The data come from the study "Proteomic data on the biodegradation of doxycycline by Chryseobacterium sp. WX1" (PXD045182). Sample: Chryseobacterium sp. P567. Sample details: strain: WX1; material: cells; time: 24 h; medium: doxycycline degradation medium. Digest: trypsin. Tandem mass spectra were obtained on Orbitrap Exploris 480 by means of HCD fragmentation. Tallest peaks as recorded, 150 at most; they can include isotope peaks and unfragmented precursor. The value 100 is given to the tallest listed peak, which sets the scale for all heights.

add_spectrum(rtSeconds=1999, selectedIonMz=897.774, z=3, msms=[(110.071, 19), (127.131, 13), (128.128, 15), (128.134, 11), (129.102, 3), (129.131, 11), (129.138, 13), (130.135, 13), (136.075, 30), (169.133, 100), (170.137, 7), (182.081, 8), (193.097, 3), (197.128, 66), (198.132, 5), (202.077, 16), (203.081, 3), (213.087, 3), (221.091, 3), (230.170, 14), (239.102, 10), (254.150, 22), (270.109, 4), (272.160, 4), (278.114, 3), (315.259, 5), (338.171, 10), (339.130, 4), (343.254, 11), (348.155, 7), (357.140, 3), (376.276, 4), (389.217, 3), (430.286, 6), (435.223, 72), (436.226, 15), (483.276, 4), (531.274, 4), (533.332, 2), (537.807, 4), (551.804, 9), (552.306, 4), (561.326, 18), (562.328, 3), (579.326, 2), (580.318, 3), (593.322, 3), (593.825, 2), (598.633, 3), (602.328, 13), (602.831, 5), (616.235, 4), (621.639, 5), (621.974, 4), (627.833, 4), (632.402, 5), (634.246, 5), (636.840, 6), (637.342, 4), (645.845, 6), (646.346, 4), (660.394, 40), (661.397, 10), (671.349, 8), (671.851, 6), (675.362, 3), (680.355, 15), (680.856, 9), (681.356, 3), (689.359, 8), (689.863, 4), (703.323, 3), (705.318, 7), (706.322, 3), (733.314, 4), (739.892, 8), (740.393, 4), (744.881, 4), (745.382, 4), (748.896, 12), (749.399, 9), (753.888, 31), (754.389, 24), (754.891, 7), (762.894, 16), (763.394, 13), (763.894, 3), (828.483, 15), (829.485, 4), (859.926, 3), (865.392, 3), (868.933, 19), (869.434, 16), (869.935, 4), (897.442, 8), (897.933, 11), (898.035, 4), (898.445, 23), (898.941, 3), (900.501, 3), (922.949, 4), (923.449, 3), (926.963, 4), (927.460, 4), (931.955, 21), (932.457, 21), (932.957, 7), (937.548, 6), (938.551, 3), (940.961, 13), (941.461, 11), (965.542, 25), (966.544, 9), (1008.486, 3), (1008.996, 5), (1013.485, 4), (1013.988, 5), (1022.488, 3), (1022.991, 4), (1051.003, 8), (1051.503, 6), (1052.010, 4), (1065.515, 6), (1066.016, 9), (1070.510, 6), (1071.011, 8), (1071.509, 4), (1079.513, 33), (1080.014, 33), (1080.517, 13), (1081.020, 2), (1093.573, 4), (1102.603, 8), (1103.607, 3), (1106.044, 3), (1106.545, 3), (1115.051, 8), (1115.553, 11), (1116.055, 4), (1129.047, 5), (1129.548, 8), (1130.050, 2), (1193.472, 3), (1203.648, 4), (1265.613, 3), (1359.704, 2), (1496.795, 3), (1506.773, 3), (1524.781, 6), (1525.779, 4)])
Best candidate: (+229.16)-ISMVPAHHTSSFPDGSYGGVPVGY 0.99
Calculated mass: 2690.3002 Da; Intensity explained: 80%; Cleavage: one end was not made by the enzyme; Order not fixed by the main ion series: P5-A6, P13-D14, G15-S16
Explained peaks: [(169.13, "int. VP-28"), (435.22, "y(4)"), (197.13, "int. VP"), (660.39, "b(4)"), (1079.51, "b(19)^2"), (1080.01, "b(19)^2 iso1"), (753.89, "b(12)-18^2"), (136.08, "Y immonium"), (965.54, "b(7)"), (754.39, "b(12)-18^2 iso1"), (254.15, "int. GVP"), (931.96, "b(16)-18^2"), (932.46, "b(16)-18^2 iso1"), (110.07, "H immonium"), (868.93, "b(14)^2"), (561.33, "b(3)"), (762.89, "b(12)^2"), (869.43, "b(14)^2 iso1"), (680.36, "b(11)-18^2"), (436.23, "y(4) iso1"), (128.13, "tag reporter"), (828.48, "b(6)"), (230.17, "whole tag"), (127.13, "tag reporter"), (130.14, "tag reporter"), (763.39, "b(12)^2 iso1"), (602.33, "b(9)^2"), (1080.52, "b(19)^2 iso2"), (129.14, "tag reporter"), (940.96, "b(16)^2"), (129.13, "tag reporter"), (343.25, "b(1)"), (941.46, "b(16)^2 iso1"), (128.13, "tag reporter"), (239.10, "y(2)"), (338.17, "y(3)"), (661.40, "b(4) iso1"), (680.86, "b(11)-18^2 iso1"), (966.54, "b(7) iso1"), (551.80, "b(8)^2"), (1071.01, "b(19)-18^2 iso1"), (182.08, "y(1)"), (1051.00, "b(18)^2"), (1129.55, "b(20)^2 iso1"), (1102.60, "b(8)"), (689.36, "b(11)^2"), (932.96, "b(16)-18^2 iso2"), (170.14, "int. VP-28 iso1"), (754.89, "b(12)-18^2 iso2"), (1051.50, "b(18)^2 iso1"), (1524.78, "b(12)"), (645.85, "b(10)^2"), (1070.51, "b(19)-18^2"), (430.29, "b(2)"), (937.55, "a(7)"), (636.84, "b(10)-18^2"), (1129.05, "b(20)^2"), (198.13, "int. VP iso1"), (1013.99, "b(17)-18^2 iso1"), (602.83, "b(9)^2 iso1"), (315.26, "a(1)"), (632.40, "a(4)"), (552.31, "b(8)^2 iso1"), (1022.99, "b(17)^2 iso1"), (270.11, "int. PDG"), (1525.78, "b(12) iso1"), (1013.49, "b(17)-18^2"), (689.86, "b(11)^2 iso1"), (483.28, "b(7)^2"), (829.49, "b(6) iso1"), (869.94, "b(14)^2 iso2"), (646.35, "b(10)^2 iso1"), (1203.65, "b(9)"), (1052.01, "b(18)^2 iso2"), (637.34, "b(10)-18^2 iso1"), (1071.51, "b(19)-18^2 iso2"), (1103.61, "b(8) iso1"), (562.33, "b(3) iso1"), (1506.77, "b(12)-18"), (938.55, "a(7) iso1"), (593.32, "b(9)-18^2"), (681.36, "b(11)-18^2 iso2"), (1496.80, "a(12)"), (763.89, "b(12)^2 iso2"), (213.09, "int. PD"), (1022.49, "b(17)^2"), (278.11, "int. YGG"), (357.14, "int. PDGS"), (221.09, "y(2)-18"), (859.93, "b(14)-18^2"), (593.83, "b(9)-18^2 iso1"), (533.33, "a(3)"), (1130.05, "b(20)^2 iso2"), (1359.70, "b(11)-18"), (1081.02, "b(19)^2 iso3")]